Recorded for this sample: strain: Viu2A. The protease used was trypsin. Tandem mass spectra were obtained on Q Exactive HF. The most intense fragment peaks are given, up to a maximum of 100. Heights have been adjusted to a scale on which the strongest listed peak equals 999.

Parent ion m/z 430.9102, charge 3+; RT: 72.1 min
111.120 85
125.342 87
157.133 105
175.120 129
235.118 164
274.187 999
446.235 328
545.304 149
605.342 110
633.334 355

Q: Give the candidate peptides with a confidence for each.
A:
#1 HPLDLGLVGDVR (99%)

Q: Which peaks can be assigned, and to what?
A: y2+ 274.187; b6+ 633.334; y4+ 446.235; b2+ 235.118; y5+ 545.304; y1+ 175.120; a6+ 605.342

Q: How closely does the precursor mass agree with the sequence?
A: The theoretical value, m/z 430.9103, yields a relative error of -0.3 ppm.

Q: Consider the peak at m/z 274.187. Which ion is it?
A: The identity of the m/z 274.187 peak is y2+: the last 2 residues (VR), charge 1+.

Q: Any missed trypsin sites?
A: Missed sites: 0.

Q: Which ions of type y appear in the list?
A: y1, y2, y4 and y5.